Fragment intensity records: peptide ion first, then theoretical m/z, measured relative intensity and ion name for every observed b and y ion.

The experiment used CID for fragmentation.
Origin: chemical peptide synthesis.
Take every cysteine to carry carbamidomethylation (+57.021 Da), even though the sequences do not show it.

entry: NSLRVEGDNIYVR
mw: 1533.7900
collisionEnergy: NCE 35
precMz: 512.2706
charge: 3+
productMz: [437.251,549.781,550.335,667.365,493.239,710.881,610.823,532.772,836.426,274.187,985.470,436.217,202.082,664.378,350.193,315.166,332.692,680.846,418.717,631.312,699.378,871.427,175.119,471.267,275.671,483.238,570.336,779.405,390.206,219.129,756.400,285.672,378.704,1098.554,965.469,1064.537,236.137,1261.617]
y: [100,67,67,37,18,17,14,9,8,8,7,7,7,7,6,5,5,5,4,4,4,4,3,3,3,2,2,1,1,1,1,1,1,1,1,1,1,1]
annotation: ["y(3)","b(10)^2","y(4)","y(11)^2","b(9)^2","y(12)^2","y(10)^2","y(9)^2","y(7)","y(2)","b(9)","b(8)^2","b(2)","y(5)","b(6)^2","b(3)","y(5)^2","b(12)^2","y(7)^2","b(11)^2","b(6)","b(8)","y(1)","b(4)","y(4)^2","y(8)^2","b(5)","y(6)","y(6)^2","y(3)^2","b(7)","b(5)^2","b(7)^2","b(10)","y(8)","y(9)","b(4)^2","b(11)"]

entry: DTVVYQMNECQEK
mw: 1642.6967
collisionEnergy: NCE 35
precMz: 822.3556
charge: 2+
productMz: [1229.493,1066.429,938.371,807.330,564.245,415.219,664.784,693.287,706.341,578.282,1328.561,714.318,1080.467,764.842,316.150,837.381,615.250,1497.599,1368.556,951.424,1240.497,404.169,404.214,533.718,276.155,1427.629,1528.677]
y: [100,62,61,54,30,29,27,25,21,21,21,20,20,17,17,17,14,11,8,7,7,6,6,5,2,1,1]
annotation: ["y(9)","y(8)","y(7)","y(6)","y(4)","b(4)","y(10)^2","y(5)","b(6)","b(5)","y(10)","y(11)^2","b(9)","y(12)^2","b(3)","b(7)","y(9)^2","b(12)","b(11)","b(8)","b(10)","y(6)^2","y(3)","y(8)^2","y(2)","y(11)","y(12)"]

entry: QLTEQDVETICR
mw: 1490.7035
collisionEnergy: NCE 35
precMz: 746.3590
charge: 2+
productMz: [678.324,549.281,892.419,1020.478,1250.568,335.150,777.392,448.234,1149.521,715.326,943.437,625.788,814.394,472.240,682.330,600.299,242.150,1157.568,1044.484,1317.599,343.198,510.743,575.264,1363.652,389.200]
y: [100,71,65,48,46,40,31,25,22,12,11,10,9,8,6,6,6,5,4,4,4,4,4,1,1]
annotation: ["y(5)","y(4)","y(7)","y(8)","y(10)","y(2)","y(6)","y(3)","y(9)","b(6)","b(8)","y(10)^2","b(7)","b(4)","y(11)^2","b(5)","b(2)","b(10)","b(9)","b(11)","b(3)","y(8)^2","y(9)^2","y(11)","y(6)^2"]

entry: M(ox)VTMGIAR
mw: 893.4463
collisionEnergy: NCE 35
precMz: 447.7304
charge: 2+
productMz: [416.262,648.350,649.305,247.111,547.302,246.156,348.159,175.119,747.418,359.240,479.199,720.342,536.221,324.679,374.213,274.155,208.634]
y: [100,94,28,28,27,15,15,4,4,4,3,3,2,1,1,1,1]
annotation: ["y(4)","y(6)","b(6)","b(2)","y(5)","y(2)","b(3)","y(1)","y(7)","y(3)","b(4)","b(7)","b(5)","y(6)^2","y(7)^2","y(5)^2","y(4)^2"]

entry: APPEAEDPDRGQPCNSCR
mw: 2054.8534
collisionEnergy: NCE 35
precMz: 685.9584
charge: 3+
productMz: [944.389,673.788,831.341,795.823,632.284,731.302,710.299,895.863,793.308,397.158,595.272,466.230,395.193,567.748,568.254,625.262,1263.560,922.379,992.915,539.744,978.388,1346.569,536.225,1134.489,921.367,422.182,266.150,696.255,817.847,1135.501,335.150,807.352,760.825,1078.480,461.187,348.631,680.810]
y: [100,17,7,6,4,4,4,3,3,2,1,1,1,1,1,1,1,1,1,1,1,1,1,1,1,1,1,1,1,1,1,1,1,1,1,1,1]
annotation: ["y(16)^2","y(11)^2","y(14)^2","y(13)^2","b(12)^2","y(12)^2","b(7)","y(15)^2","y(6)","y(6)^2","b(6)","b(5)","b(4)","y(9)^2","b(11)^2","y(10)^2","b(12)","b(9)","y(17)^2","b(10)^2","y(8)","y(11)","y(4)","y(9)","y(7)","y(3)","b(3)","y(5)","b(15)^2","b(11)","y(2)","b(8)","b(14)^2","b(10)","y(7)^2","y(5)^2","b(13)^2"]

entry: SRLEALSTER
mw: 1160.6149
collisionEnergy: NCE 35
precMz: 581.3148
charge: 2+
productMz: [676.362,987.511,918.489,486.267,805.405,670.388,492.241,605.325,557.304,175.119,757.420,858.468,244.140,537.799,405.209,304.162,357.224,494.259,303.166,379.214,335.698,403.206,429.738,279.156,1074.590]
y: [100,97,91,53,52,47,39,31,26,24,23,21,21,12,8,6,6,3,2,2,2,2,1,1,1]
annotation: ["y(6)","b(9)","y(8)","b(4)","y(7)","b(6)","y(4)","y(5)","b(5)","y(1)","b(7)","b(8)","b(2)","y(9)^2","y(3)","y(2)","b(3)","b(9)^2","y(5)^2","b(7)^2","b(6)^2","y(7)^2","b(8)^2","b(5)^2","y(9)"]

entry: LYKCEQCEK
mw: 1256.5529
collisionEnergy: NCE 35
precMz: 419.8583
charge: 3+
productMz: [572.742,491.210,491.710,405.250,564.245,565.280,556.231,277.155,436.186,147.113,347.147,853.318,276.155,282.626,427.163,283.144,693.287,694.323,203.128,822.381]
y: [100,83,83,36,19,12,11,8,7,5,4,3,3,2,2,1,1,1,1,1]
annotation: ["y(8)^2","y(7)^2","b(7)^2","b(3)","y(4)","b(4)","b(8)^2","b(2)","y(3)","y(1)","y(5)^2","y(6)","y(2)","y(4)^2","y(6)^2","b(4)^2","y(5)","b(5)","b(3)^2","b(6)"]

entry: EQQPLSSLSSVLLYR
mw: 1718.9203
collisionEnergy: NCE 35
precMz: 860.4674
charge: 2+
productMz: [1334.768,564.350,1037.599,837.483,1124.631,667.888,451.266,338.182,750.451,731.917,950.567,663.419,386.167,883.452,1462.826,1156.584,1382.753,1269.668,683.336,1545.816,970.484,770.368,1237.715,596.304,258.108,1057.516,619.361]
y: [100,58,56,53,50,38,37,32,29,27,25,16,11,9,8,7,7,7,6,6,4,4,4,4,2,2,1]
annotation: ["y(12)","y(4)","y(9)","y(7)","y(10)","y(12)^2","y(3)","y(2)","y(6)","y(13)^2","y(8)","y(5)","b(3)","b(8)","y(13)","b(11)","b(13)","b(12)","b(6)","b(14)","b(9)","b(7)","y(11)","b(5)","b(2)","b(10)","y(11)^2"]

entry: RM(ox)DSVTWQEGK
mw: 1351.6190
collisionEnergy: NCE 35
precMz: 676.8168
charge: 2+
productMz: [1149.499,934.463,1020.457,892.398,647.315,419.171,605.271,706.319,748.362,1206.521,204.134,333.177,461.235,1196.525,506.203,1049.490,847.431,603.764,304.144,575.253,598.766,510.732,525.249]
y: [100,91,63,46,43,41,36,34,32,25,23,22,16,7,7,7,7,6,5,4,4,4,2]
annotation: ["b(9)","y(8)","b(8)","b(7)","y(5)","b(3)","b(5)","b(6)","y(6)","b(10)","y(2)","y(3)","y(4)","y(10)","b(4)","y(9)","y(7)","b(10)^2","b(2)","b(9)^2","y(10)^2","b(8)^2","y(9)^2"]

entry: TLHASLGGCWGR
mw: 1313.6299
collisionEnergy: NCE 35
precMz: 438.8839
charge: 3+
productMz: [418.220,346.650,289.629,318.140,232.140,449.216,578.250,623.351,680.373,446.708,692.293,635.272,403.192,737.394,542.256,570.766,423.235,550.756,369.201,897.425,312.179,209.614,340.690,510.267,175.119,352.198,607.298,892.409,215.139,482.227,212.121,176.603,1100.505,805.377]
y: [100,44,33,30,26,23,22,21,20,18,17,16,15,14,14,11,10,8,8,8,7,6,6,5,5,5,4,2,2,2,1,1,1,1]
annotation: ["y(3)","y(6)^2","y(4)^2","y(5)^2","y(2)","b(9)^2","y(4)","b(6)","b(7)","y(8)^2","y(6)","y(5)","y(7)^2","b(8)","b(10)^2","b(11)^2","b(4)","y(10)^2","b(8)^2","b(9)","b(6)^2","y(3)^2","b(7)^2","b(5)","y(1)","b(3)","y(11)^2","y(8)","b(2)","y(9)^2","b(4)^2","b(3)^2","y(10)","y(7)"]